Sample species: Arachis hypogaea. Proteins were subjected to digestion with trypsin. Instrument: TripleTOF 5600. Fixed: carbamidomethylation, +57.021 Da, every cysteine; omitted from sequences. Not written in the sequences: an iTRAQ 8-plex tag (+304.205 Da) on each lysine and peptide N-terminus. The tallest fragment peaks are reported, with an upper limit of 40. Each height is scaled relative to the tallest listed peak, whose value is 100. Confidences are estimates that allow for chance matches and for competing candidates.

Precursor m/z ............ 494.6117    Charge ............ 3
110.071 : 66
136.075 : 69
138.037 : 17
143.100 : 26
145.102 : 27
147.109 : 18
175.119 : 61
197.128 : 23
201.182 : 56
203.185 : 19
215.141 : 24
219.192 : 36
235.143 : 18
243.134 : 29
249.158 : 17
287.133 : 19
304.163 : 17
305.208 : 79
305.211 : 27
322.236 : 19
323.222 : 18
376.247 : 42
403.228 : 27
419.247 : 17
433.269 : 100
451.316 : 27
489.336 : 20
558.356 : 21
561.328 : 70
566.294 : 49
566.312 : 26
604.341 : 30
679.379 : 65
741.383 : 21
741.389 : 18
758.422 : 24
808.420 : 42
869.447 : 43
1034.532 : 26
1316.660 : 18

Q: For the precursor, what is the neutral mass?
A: First m/z − 1.00728, then × 3: 1480.813 Da.

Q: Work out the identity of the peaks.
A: 175.119 (y1), 304.163 (y2), 403.228 (y3), 566.294 (y4), 679.379 (y5), 808.420 (y6), 433.269 (b1), 561.328 (b2), 287.133 (y2-NH3), 136.075 (imm Y), 305.211 (cleaved tag)

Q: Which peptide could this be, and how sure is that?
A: QQLELYVER
Match confidence: high, 99%
Alternatives: none

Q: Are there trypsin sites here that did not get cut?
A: No missed cleavages.

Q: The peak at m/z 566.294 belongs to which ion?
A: The identity of the m/z 566.294 peak is y4: the last 4 residues (YVER), charge 1+.